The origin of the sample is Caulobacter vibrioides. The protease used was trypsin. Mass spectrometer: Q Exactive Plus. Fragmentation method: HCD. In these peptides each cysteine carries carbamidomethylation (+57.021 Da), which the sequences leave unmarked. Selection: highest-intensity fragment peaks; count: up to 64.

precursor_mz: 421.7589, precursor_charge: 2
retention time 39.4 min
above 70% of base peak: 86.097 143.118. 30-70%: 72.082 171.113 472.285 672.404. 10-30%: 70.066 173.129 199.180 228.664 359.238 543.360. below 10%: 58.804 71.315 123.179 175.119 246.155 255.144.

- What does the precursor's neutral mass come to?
  Neutral mass = 2 × (m/z − 1.00728) = 841.503 Da.

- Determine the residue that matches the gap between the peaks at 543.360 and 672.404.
  They sit 129.044 apart, and that matches glutamate (E) (residue mass 129.043).

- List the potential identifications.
  GLEALIAR
Confidence in the match: 0.99
Close rivals: none in contention

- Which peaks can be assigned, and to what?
  immonium L/I 86.097; a2 143.118; b2 171.113; y1 175.119; y2 246.155; y3 359.238; y5 543.360; y6 672.404

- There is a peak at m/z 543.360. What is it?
  m/z 543.360, ion y5, the last 5 residues (ALIAR), charge 1+.

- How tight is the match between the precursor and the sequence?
  The theoretical value, m/z 421.7584, yields a relative error of +1.3 ppm.

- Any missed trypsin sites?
  None.